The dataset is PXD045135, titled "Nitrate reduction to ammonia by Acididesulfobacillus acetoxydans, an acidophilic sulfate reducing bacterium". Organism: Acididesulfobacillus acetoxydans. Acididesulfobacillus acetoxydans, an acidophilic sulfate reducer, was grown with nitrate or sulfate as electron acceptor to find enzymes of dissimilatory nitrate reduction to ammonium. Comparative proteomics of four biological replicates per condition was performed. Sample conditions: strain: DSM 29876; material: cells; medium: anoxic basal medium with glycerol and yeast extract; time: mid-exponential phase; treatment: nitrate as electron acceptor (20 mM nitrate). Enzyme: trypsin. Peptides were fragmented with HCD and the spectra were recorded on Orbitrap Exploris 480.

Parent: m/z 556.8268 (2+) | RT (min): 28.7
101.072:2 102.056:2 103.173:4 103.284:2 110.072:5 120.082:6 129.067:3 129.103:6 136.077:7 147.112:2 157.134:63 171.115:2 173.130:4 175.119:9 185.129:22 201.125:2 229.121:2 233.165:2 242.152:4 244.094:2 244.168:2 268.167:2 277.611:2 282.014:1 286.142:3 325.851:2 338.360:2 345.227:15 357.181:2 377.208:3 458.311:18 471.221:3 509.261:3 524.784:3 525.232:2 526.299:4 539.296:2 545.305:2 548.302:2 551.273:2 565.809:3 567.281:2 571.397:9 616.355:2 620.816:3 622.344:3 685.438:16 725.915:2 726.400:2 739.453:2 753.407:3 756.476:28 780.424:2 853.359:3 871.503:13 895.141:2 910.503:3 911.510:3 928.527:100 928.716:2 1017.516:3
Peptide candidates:
- ALGDANLLGLR: 99%
Precursor mass error: +3.7 ppm
Share of listed intensity explained: 72%
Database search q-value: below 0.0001
Species: Acididesulfobacillus acetoxydans
Fragment matches: [(157.134, "a2"), (171.115, "internal-LG"), (175.119, "y1"), (185.129, "b2"), (242.152, "b3"), (244.094, "internal-GDA"), (286.142, "internal-LGD"), (345.227, "y3"), (357.181, "b4"), (458.311, "y4"), (525.232, "b6-NH3"), (571.397, "y5"), (685.438, "y6"), (739.453, "y7-NH3"), (756.476, "y7"), (871.503, "y8"), (928.527, "y9")]